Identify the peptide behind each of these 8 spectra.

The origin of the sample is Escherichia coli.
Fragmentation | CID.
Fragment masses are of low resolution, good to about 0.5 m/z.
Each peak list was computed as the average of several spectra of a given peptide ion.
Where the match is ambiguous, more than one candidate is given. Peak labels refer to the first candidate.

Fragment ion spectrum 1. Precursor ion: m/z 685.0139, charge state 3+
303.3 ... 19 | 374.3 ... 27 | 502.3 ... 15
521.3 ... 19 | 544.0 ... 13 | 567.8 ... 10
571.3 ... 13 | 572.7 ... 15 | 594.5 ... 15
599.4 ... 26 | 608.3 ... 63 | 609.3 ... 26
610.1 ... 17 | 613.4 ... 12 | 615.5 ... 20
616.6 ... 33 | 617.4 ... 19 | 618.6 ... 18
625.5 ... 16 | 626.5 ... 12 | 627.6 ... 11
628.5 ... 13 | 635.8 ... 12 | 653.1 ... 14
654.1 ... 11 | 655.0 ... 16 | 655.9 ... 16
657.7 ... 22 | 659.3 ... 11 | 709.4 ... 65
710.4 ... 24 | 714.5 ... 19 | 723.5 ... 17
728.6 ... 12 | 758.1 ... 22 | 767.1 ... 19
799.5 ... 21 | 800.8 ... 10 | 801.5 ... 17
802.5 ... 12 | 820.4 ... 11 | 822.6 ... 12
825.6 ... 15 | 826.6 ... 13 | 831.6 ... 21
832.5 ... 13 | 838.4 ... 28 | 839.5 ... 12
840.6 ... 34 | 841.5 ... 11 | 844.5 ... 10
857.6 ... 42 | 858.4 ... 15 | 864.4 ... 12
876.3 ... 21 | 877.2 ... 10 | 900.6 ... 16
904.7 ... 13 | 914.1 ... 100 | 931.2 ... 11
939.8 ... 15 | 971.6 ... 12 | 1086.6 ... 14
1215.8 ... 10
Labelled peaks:
303.3  y3 +GAR
374.3  y4 +A
521.3  y5 +M(ox)
608.3  y6 +S
709.4  y7 +T
838.4  y8 +E
502.3  b4
615.5  b5 +I
728.6  b6 +L
799.5  b7 +A
900.6  b8 +T
971.6  b9 +A
1086.6  b10 +D
544.0  b10++
1215.8  b11 +E
723.5  b13++ +ET
767.1  b14++ +S
840.6  b15++ +M(ox)
876.3  b16++ +A
904.7  b17++ +G
820.4  y8-H2O
599.4  b11-H2O++
758.1  b14-H2O++
831.6  b15-H2O++
931.2  b18-H2O++
609.3  y6 isotope
710.4  y7 isotope
839.5  y8 isotope
Interpretation: KPLYILATADEETSM(ox)AGAR
Estimated confidence: 0.99
Also possible: nothing close
Residues the ladder does not order: K1-Y4, A18-R19

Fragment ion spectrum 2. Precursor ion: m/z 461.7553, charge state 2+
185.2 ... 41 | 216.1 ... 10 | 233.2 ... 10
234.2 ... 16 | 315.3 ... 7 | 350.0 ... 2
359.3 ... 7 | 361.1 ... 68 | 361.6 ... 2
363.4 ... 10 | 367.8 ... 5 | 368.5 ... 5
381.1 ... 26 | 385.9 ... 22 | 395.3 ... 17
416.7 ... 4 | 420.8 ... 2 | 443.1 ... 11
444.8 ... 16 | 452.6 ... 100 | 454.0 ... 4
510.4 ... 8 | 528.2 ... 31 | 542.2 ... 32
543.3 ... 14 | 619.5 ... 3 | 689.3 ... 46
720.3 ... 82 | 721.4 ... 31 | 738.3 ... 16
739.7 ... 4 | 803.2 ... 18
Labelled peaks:
234.2  y2 +NT
381.1  y3 +F
528.2  y4 +F
738.3  y6 +PI
185.2  b2 +IA
395.3  b4 +PI
542.2  b5 +F
689.3  b6 +F
803.2  b7 +N
216.1  y2-H2O
452.6  prec-H2O++
543.3  b5 isotope
Interpretation: IAPIFFNT
Estimated confidence: 0.99
Also possible: nothing close
Residues the ladder does not order: I1-A2, P3-I4

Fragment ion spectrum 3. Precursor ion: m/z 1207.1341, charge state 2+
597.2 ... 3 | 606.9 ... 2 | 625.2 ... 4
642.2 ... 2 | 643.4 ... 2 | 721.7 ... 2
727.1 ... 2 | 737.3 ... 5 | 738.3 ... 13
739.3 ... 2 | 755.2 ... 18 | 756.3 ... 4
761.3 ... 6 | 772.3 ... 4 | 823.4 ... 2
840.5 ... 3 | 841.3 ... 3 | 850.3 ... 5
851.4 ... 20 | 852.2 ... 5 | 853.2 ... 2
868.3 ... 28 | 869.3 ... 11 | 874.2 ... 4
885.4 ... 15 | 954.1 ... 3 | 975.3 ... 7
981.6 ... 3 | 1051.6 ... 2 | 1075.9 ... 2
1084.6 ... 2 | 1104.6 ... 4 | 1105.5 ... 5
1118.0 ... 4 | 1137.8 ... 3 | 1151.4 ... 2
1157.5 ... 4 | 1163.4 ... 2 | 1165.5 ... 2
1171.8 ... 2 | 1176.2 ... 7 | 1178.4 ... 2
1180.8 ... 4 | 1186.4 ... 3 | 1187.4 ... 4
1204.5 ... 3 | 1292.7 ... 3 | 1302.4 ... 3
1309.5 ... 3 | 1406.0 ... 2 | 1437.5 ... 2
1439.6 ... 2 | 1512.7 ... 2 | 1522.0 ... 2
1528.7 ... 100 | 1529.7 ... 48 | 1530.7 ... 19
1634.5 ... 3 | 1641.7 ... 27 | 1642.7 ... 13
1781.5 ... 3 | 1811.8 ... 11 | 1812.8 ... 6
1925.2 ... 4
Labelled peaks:
761.3  y6
874.2  y7 +I
975.3  y8 +T
1104.6  y9 +E
1302.4  y11 +VV
1528.7  y13 +PE
1641.7  y14 +L
1811.8  y16 +GL
772.3  b7
885.4  b8 +L
1309.5  b12
1186.4  y10-NH3
642.2  b6-NH3
755.2  b7-NH3
868.3  b8-NH3
1292.7  b12-NH3
756.3  b7-NH3 isotope
869.3  b8-NH3 isotope
1529.7  y13 isotope
1642.7  y14 isotope
1812.8  y16 isotope
Interpretation: NFNLLGLLPEVVETIEEQAER
Estimated confidence: 0.99
Also possible: nothing close
Residues the ladder does not order: N1-L5, G6-L7, P9-E10, E16-R21

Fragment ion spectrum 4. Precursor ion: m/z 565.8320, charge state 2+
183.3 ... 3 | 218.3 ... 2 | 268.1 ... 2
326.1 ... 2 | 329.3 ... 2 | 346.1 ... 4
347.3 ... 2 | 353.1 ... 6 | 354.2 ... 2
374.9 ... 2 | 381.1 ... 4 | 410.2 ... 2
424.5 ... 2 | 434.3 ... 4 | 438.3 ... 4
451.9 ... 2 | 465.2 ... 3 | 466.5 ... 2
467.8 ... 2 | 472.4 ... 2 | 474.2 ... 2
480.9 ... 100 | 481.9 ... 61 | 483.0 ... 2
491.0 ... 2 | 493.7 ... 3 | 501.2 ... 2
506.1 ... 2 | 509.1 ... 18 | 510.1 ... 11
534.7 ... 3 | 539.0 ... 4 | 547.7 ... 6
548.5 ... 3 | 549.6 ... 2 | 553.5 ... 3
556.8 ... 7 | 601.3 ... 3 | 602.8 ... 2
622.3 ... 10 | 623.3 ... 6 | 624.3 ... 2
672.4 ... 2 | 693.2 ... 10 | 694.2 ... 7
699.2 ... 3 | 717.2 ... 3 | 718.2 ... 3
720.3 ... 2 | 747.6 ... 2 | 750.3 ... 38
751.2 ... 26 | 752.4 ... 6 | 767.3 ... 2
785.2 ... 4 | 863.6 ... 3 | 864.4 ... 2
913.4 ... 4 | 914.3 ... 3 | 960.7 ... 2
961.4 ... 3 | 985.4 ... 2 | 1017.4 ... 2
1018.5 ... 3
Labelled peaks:
346.1  y3 +QAK
693.2  y6 +AIY
750.3  y7 +G
480.9  y9++ +PI
1017.4  y10 +G
268.1  b3 +LGP
381.1  b4 +I
438.3  b5 +G
913.4  b9
767.3  b8-H2O
353.1  a4
622.3  y5 or b7
556.8  prec-H2O++
Interpretation: LGPIGAIYQAK
Estimated confidence: 0.99
Also possible: nothing close
Residues the ladder does not order: A6-Y8, A10-K11

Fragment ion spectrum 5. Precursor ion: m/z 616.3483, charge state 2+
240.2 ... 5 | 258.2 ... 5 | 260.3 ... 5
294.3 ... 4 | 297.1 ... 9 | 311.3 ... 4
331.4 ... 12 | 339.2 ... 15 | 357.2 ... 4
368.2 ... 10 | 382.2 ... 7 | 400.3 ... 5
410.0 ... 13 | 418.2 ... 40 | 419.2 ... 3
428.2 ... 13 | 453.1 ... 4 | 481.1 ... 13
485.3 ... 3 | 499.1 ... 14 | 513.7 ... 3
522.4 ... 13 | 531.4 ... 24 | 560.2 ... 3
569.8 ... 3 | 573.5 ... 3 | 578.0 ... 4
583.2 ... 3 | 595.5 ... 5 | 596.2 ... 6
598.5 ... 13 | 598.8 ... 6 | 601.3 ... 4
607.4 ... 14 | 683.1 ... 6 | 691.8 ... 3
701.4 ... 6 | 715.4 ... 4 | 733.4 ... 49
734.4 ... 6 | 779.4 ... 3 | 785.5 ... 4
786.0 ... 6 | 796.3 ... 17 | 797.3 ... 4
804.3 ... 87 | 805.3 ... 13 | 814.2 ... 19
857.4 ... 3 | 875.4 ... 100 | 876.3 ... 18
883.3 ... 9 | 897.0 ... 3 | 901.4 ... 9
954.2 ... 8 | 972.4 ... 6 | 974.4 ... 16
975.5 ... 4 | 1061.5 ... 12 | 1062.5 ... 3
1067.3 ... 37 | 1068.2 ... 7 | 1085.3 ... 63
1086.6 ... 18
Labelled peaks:
260.3  y2 +IK
331.4  y3 +A
418.2  y4 +S
733.4  y7 +DSL
804.3  y8 +A
875.4  y9 +A
974.4  y10 +V
1061.5  y11 +S
258.2  b3 +GLS
357.2  b4 +V
428.2  b5 +A
499.1  b6 +A
701.4  b8 +DS
814.2  b9 +L
901.4  b10 +S
972.4  b11 +A
1085.3  b12 +I
601.3  y6-NH3
715.4  y7-H2O
857.4  y9-H2O
522.4  y11-H2O++
240.2  b3-H2O
339.2  b4-H2O
410.0  b5-H2O
481.1  b6-H2O
596.2  b7-H2O
796.3  b9-H2O
883.3  b10-H2O
531.4  y5 or y11++
607.4  prec-H2O++
419.2  y4 isotope
734.4  y7 isotope
797.3  b9-H2O isotope
805.3  y8 isotope
876.3  y9 isotope
975.5  y10 isotope
1062.5  y11 isotope
Interpretation: GLSVAADSLSAIK
Estimated confidence: 0.99
Also possible: nothing close
Residues the ladder does not order: G1-L2, D7-S8

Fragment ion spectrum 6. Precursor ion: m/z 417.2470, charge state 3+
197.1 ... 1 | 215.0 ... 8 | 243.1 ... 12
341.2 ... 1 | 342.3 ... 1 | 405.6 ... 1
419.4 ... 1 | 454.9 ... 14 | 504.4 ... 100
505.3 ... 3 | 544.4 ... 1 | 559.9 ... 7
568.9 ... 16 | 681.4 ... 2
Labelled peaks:
681.4  y6
454.9  y9++ +AGV
504.4  y10++ +V
568.9  y11++ +E
243.1  b2 +LE
559.9  y11-H2O++
215.0  a2
Interpretation: LEVAGVHNVLAK
Estimated confidence: 0.90
Also possible: nothing close
Residues the ladder does not order: A4-V6, H7-K12

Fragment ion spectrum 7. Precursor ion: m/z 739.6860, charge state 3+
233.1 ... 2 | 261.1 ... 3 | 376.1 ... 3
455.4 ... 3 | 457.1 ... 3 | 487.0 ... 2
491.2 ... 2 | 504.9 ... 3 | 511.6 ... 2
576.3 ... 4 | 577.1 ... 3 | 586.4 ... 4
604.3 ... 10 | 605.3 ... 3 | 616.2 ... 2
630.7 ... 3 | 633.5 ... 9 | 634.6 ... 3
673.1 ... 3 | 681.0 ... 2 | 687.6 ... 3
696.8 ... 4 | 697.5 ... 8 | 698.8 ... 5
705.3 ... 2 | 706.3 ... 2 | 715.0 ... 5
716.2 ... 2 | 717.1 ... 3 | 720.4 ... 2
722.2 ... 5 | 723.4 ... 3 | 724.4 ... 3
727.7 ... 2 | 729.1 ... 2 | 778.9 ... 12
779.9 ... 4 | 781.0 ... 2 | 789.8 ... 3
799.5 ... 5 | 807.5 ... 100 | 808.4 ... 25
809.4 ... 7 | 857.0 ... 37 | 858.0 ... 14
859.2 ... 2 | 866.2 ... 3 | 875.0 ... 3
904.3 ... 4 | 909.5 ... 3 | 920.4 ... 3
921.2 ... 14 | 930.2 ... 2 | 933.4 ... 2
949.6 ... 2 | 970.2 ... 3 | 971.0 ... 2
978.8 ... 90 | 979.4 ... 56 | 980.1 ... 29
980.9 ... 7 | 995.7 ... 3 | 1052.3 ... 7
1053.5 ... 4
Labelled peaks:
633.5  y10++
697.5  y11++ +Q
778.9  y12++ +Y
807.5  y13++ +G
857.0  y14++ +V
921.2  y15++ +E
978.8  y16++ +D
261.1  b2 +LF
376.1  b3 +D
604.3  b5 +EV
233.1  a2
605.3  b5 isotope
Interpretation: LFDEVGYQGWIGC(cam)EYKPR
Estimated confidence: 0.99
Also possible: nothing close
Residues the ladder does not order: L1-F2, G9-R18

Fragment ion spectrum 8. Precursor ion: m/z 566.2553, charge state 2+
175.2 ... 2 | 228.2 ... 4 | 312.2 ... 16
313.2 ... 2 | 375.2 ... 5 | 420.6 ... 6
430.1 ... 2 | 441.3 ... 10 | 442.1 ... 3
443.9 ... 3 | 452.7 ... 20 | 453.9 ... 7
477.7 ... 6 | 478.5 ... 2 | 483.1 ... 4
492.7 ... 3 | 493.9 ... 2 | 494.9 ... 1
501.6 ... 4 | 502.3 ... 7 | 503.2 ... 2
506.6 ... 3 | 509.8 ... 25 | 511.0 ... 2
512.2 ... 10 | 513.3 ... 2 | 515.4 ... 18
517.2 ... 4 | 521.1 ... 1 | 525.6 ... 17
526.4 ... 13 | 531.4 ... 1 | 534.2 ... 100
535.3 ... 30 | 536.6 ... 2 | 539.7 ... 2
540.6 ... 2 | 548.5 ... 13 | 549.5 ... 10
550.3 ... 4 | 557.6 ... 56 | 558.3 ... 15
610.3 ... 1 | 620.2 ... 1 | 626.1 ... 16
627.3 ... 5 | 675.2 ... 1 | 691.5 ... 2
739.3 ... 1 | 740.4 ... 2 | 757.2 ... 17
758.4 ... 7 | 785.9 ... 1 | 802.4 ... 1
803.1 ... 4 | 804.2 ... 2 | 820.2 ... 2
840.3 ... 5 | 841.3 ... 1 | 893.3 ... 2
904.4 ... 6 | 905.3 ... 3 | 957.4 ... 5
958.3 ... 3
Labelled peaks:
312.2  y2 +HR
441.3  y3 +E
512.2  y4 +A
626.1  y5 +N
757.2  y6 +M
904.4  y7 +M(ox)
452.7  y7++
509.8  y8++ +N
228.2  b2 +LN
375.2  b3 +M(ox)
820.2  b7
957.4  b8 +H
740.4  y6-NH3
557.6  prec-H2O++
442.1  y3 isotope
513.3  y4 isotope
905.3  y7 isotope
958.3  b8 isotope
Interpretation: LNM(ox)MNAEHR
Estimated confidence: 0.99
Also possible: nothing close
Residues the ladder does not order: none